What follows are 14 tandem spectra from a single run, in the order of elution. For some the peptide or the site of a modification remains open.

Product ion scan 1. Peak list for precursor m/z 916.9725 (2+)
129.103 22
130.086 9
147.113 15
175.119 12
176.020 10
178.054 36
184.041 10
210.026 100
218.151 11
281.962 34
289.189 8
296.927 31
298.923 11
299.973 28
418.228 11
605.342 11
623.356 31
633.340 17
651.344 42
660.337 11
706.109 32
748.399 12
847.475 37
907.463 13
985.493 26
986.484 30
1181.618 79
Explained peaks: 147.113 [y1 +K]; 218.151 [y2 +A]; 289.189 [y3 +A]; 418.228 [y4 +E]; 986.484 [y10]; 660.337 [y13(2+) +HPV]; 651.344 [b6]; 748.399 [b7 +P]; 847.475 [b8 +V]; 129.103 [y1-H2O]; 130.086 [y1-NH3]; 633.340 [b6-H2O]; 623.356 [a6]
Best candidate: IIEASHPVPDAN[+0.9840]GLEAAK
Match probability: 0.65
Next best: IIEASHPVPDANGLEAAK picked at isotope +1 (confidence 0.25)
Either deamidation, or the instrument picked a heavier isotope.

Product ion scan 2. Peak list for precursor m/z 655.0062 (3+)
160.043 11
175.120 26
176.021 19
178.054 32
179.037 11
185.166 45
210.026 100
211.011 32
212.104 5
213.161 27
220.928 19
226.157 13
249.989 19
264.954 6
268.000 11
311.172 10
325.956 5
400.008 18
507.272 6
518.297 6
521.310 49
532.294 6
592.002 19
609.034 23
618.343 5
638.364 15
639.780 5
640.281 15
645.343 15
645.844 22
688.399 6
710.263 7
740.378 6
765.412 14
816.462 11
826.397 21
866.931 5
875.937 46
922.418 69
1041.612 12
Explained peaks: 518.297 [y5]; 688.399 [y7 +GI]; 816.462 [y8 +Q]; 1041.612 [y10 +PK]; 521.310 [y10(2+)]; 740.378 [y14(2+)]; 826.397 [y16(2+) +GD]; 875.937 [y17(2+) +V]; 213.161 [b2 +LV]; 922.418 [b9]; 866.931 [y17-H2O(2+)]; 185.166 [a2]
Best candidate: LVVGDDVSDPKQGISVANK, carrying a sodium ion in place of a proton (+21.982 Da) at an undetermined site
Match probability: 0.40
Next best: -

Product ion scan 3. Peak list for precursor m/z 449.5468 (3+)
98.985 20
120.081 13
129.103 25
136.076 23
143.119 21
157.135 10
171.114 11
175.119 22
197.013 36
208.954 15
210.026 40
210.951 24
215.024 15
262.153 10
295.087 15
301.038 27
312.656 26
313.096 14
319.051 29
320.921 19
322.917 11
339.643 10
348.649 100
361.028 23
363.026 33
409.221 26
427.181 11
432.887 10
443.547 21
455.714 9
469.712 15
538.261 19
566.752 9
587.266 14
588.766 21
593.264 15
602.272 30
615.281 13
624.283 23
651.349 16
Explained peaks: 175.119 [y1 +R]; 262.153 [y2 +S]; 409.221 [y3 +F]; 538.261 [y4 +E]; 651.349 [y5 +L]; 588.766 [y10(2+)]; 624.283 [y11(2+) +A]; 171.114 [b2 +VA]; 615.281 [y11-H2O(2+)]; 143.119 [a2]; 443.547 [prec-H2O(3+)]; 120.081 [F immonium]
Best candidate: VATALSDLEFSR plus a calcium ion in place of two protons (+37.947 Da), site not determined
Match probability: 0.90
Next best: -

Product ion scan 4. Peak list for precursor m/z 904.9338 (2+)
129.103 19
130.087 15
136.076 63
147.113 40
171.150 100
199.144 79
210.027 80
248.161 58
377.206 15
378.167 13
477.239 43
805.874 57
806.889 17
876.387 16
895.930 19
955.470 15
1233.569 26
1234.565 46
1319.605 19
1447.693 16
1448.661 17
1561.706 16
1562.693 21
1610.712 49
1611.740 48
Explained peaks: 147.113 [y1 +K]; 248.161 [y2 +T]; 377.206 [y3 +E]; 955.470 [y8]; 1233.569 [y10 +YD]; 1610.712 [y13 +YDV]; 805.874 [y13(2+)]; 199.144 [b2 +VV]; 477.239 [b4 +YD]; 1561.706 [b13]; 129.103 [y1-H2O]; 130.087 [y1-NH3]; 171.150 [a2]; 895.930 [prec-H2O(2+)]; 378.167 [internal-VYD]; 136.076 [Y immonium]
Best candidate: VVYDVYDSNEILETK, carrying a sodium ion in place of a proton (+21.982 Da) at an undetermined site
Match probability: 0.90
Next best: -

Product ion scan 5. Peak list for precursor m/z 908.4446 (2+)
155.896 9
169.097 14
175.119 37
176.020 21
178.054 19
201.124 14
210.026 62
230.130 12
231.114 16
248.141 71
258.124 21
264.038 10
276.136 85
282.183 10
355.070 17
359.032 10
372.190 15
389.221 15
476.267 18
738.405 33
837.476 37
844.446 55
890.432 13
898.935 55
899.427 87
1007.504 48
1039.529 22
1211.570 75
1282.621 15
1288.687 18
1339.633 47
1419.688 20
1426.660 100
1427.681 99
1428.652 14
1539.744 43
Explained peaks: 175.119 [y1 +R]; 476.267 [y4 +AMV]; 738.405 [y6 +YV]; 837.476 [y7 +V]; 1039.529 [y9 +SD]; 1211.570 [y11 +GD]; 1282.621 [y12 +A]; 1426.660 [y14 +SG]; 1539.744 [y15 +I]; 276.136 [b2 +QF]; 389.221 [b3 +I]; 1339.633 [b13]; 258.124 [b2-H2O]; 372.190 [b3-NH3]; 248.141 [a2]; 898.935 [prec-H2O(2+)]; 899.427 [prec-NH3(2+)]; 201.124 [internal-IS]
Best candidate: QFISGAGDSDVYVAMVR picked at isotope +1
Match probability: 0.95
Next best: -
Molecular formula: C79H123N21O26S

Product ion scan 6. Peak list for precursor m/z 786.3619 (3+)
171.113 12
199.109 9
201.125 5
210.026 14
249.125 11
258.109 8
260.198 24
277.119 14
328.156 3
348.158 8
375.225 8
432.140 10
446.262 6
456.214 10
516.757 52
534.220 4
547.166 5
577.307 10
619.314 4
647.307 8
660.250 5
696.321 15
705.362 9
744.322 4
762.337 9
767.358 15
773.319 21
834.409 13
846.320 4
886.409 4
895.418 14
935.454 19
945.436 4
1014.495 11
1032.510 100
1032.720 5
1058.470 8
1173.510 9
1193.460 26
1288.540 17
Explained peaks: 260.198 [y2 +LK]; 375.225 [y3 +D]; 446.262 [y4 +A]; 577.307 [y5 +M]; 705.362 [y6 +Q]; 834.409 [y7 +E]; 935.454 [y8 +T]; 696.321 [y12(2+)]; 277.119 [b2 +FE]; 348.158 [b3 +A]; 534.220 [b5 +GE]; 647.307 [b6 +L]; 762.337 [b7 +D]; 1193.460 [b11]; 744.322 [b7-H2O]; 1288.540 [b12-H2O]; 249.125 [a2]; 619.314 [a6]; 258.109 [internal-EAG]; 432.140 [internal-DSND]
Best candidate: FEAGELDSNDDIP[+15.9949]TEQMADLK picked at isotope +3
Match probability: 0.90
Next best: -
Molecular formula: C98H152N24O41S

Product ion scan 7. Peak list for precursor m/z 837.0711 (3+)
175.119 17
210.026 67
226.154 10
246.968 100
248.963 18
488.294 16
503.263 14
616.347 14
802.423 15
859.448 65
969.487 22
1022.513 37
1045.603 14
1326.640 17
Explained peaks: 175.119 [y1 +R]; 503.263 [y4 +VND]; 616.347 [y5 +L]; 802.423 [y6 +W]; 859.448 [y7 +G]; 1022.513 [y8 +Y]
Best candidate: EAAGEAPKVPEENYYGWLVNDR picked at isotope +2
Match probability: 0.90
Next best: -
Molecular formula: C112H163N29O37

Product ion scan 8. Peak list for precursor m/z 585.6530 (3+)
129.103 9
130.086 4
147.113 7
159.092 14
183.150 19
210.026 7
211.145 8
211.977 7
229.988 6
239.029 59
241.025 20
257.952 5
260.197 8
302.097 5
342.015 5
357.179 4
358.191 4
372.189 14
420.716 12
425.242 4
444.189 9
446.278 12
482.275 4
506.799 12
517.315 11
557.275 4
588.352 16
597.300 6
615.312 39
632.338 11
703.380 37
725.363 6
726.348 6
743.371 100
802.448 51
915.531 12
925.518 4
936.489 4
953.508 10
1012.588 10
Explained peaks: 147.113 [y1 +K]; 260.197 [y2 +L]; 446.278 [y3 +W]; 517.315 [y4 +A]; 588.352 [y5 +A]; 703.380 [y6 +D]; 802.448 [y7 +V]; 915.531 [y8 +L]; 1012.588 [y9 +P]; 506.799 [y9(2+)]; 615.312 [b5]; 743.371 [b6 +Q]; 372.189 [b6(2+)]; 420.716 [b7(2+) +P]; 953.508 [b8 +L]; 129.103 [y1-H2O]; 130.086 [y1-NH3]; 482.275 [b4-H2O]; 597.300 [b5-H2O]; 725.363 [b6-H2O]; 726.348 [b6-NH3]; 936.489 [b8-NH3]; 925.518 [a8]; 183.150 [internal-PL-CO]; 211.145 [internal-PL]; 357.179 [internal-VDAA]; 425.242 [internal-PLVD]; 444.189 [internal-DAAW]; 159.092 [W immonium]
Best candidate: ERLTDQPLVDAAWLK
Match probability: 0.99
Next best: -
Molecular formula: C79H127N21O24
Termini: one end was not made by the enzyme

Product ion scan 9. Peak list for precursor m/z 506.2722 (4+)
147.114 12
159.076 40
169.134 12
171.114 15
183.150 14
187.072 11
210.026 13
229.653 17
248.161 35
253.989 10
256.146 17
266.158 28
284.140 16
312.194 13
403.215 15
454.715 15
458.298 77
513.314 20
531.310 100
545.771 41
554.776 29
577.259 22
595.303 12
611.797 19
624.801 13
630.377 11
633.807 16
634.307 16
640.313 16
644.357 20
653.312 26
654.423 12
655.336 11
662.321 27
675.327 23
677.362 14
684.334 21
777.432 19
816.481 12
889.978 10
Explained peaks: no assignments
Best candidate: no reliable match

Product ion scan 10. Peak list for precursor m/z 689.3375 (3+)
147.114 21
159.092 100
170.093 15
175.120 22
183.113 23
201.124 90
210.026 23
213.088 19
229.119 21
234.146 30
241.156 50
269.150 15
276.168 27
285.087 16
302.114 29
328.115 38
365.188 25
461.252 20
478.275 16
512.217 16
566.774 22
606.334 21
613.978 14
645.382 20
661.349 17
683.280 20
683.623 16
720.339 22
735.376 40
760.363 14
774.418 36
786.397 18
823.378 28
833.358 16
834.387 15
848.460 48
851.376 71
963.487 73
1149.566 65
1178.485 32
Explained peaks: 147.114 [y1 +K]; 461.252 [y3 +WQ]; 645.382 [y5 +AL]; 774.418 [y6 +E]; 720.339 [b6]; 851.376 [b7 +M]; 1178.485 [b10 +PDD]; 833.358 [b7-H2O]; 823.378 [a7]; 328.115 [internal-PDD]; 159.092 [W immonium]
Best candidate: EYRVDGMPDDIEALWQK picked at isotope +1
Match probability: 0.85
Next best: -
Molecular formula: C91H137N23O30S

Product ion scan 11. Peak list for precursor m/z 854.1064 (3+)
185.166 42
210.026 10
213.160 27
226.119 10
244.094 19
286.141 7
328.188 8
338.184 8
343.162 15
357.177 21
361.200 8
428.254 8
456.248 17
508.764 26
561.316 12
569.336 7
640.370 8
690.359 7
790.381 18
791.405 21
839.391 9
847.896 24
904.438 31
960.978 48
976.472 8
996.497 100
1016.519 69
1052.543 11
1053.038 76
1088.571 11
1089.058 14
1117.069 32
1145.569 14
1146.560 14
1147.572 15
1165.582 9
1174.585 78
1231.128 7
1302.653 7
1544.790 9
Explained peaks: 361.200 [y2 +WR]; 561.316 [y4 +TV]; 690.359 [y5 +E]; 791.405 [y6 +T]; 1016.519 [y8 +PQ]; 508.764 [y8(2+)]; 1145.569 [y9 +E]; 847.896 [y15(2+)]; 904.438 [y16(2+) +L]; 960.978 [y17(2+) +L]; 996.497 [y18(2+) +A]; 1053.038 [y19(2+) +I]; 1117.069 [y21(2+) +GA]; 1174.585 [y22(2+) +D]; 1231.128 [y23(2+) +L]; 213.160 [b2 +VL]; 328.188 [b3 +D]; 456.248 [b5 +GA]; 569.336 [b6 +I]; 640.370 [b7 +A]; 1544.790 [b16]; 1165.582 [y22-H2O(2+)]; 185.166 [a2]; 428.254 [a5]; 226.119 [internal-PQ]; 244.094 [internal-DGA]; 286.141 [internal-LDG]; 357.177 [internal-LDGA]
Best candidate: VLDGAIALLDANAGVEPQTETVWR with a sodium ion in place of a proton (+21.982 Da) (unlocalised)
Match probability: 0.90
Next best: -

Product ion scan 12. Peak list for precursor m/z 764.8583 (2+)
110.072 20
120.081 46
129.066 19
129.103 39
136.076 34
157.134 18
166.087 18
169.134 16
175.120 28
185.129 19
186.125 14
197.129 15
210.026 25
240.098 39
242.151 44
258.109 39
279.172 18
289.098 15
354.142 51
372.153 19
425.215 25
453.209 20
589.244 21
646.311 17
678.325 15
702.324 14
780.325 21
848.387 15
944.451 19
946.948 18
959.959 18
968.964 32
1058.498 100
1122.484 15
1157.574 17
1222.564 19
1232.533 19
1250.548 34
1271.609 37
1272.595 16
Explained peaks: 166.087 [y1 +F]; 279.172 [y2 +I]; 944.451 [y7]; 1058.498 [y9 +GG]; 1157.574 [y10 +V]; 1271.609 [y11 +N]; 258.109 [b2 +EQ]; 372.153 [b3 +N]; 1122.484 [b10]; 1250.548 [b11 +Q]; 240.098 [b2-H2O]; 354.142 [b3-H2O]; 453.209 [b4-H2O]; 1232.533 [b11-H2O]; 242.151 [internal-QI]; 289.098 [internal-C[+57.0215]Q]; 120.081 [F immonium]
Best candidate: EQNVGGEILC[+57.0215]QIF + a sodium ion in place of a proton (+21.982 Da) (site open)
Match probability: 0.90
Next best: -

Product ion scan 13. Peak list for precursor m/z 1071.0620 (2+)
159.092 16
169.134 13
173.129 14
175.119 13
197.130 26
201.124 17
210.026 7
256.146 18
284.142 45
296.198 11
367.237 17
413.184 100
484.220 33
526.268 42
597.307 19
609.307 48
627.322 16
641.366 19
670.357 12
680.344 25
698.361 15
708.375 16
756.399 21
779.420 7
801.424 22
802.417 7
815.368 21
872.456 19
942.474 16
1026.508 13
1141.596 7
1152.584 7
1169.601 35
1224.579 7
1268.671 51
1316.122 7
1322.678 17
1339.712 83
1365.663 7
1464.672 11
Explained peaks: 801.424 [y7]; 872.456 [y8 +A]; 641.366 [b6]; 756.399 [b7 +D]; 942.474 [b8 +W]; 1169.601 [b10 +QV]; 1268.671 [b11 +V]; 1339.712 [b12 +A]; 670.357 [b12(2+)]; 1152.584 [b10-NH3]; 1322.678 [b12-NH3]; 367.237 [internal-VVAP]; 413.184 [internal-PWE]; 484.220 [internal-APWE]; 526.268 [internal-PWEI]; 627.322 [internal-PWEIT]; 159.092 [W immonium]
Best candidate: GIDKNLDWQVVAPWEITVG picked at isotope +1
Match probability: 0.90
Next best: -
Molecular formula: C99H150N24O29

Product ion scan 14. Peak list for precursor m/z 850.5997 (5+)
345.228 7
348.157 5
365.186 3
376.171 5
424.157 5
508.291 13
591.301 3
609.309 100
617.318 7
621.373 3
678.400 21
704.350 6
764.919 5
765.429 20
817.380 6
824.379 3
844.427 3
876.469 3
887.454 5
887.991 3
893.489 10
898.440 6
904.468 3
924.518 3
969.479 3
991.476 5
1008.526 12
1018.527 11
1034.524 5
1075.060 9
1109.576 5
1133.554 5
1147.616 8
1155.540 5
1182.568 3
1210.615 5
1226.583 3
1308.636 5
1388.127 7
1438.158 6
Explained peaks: 345.228 [y3 +GIR]; 508.291 [y4 +Y]; 621.373 [y5 +L]; 678.400 [y6 +G]; 765.429 [y7 +S]; 893.489 [y8 +Q]; 1008.526 [y9 +D]; 1109.576 [y10 +T]; 1210.615 [y11 +T]; 1155.540 [y20(2+)]; 1226.583 [y22(2+) +AA]; 424.157 [b3 +MEY]; 898.440 [b15(2+)]; 969.479 [b17(2+) +AA]; 1388.127 [b24(2+)]; 876.469 [y8-NH3]; 991.476 [y9-NH3]; 348.157 [internal-YSP]
Best candidate: MEYSPVVFEKLEEVDAAYDAGRC[+57.0215]DVYTTDQSGLYGIR picked at isotope +2
Match probability: 0.90
Next best: -
Molecular formula: C186H280N46O64S2

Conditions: Proteolytic enzyme: trypsin. Source instrument: Q Exactive.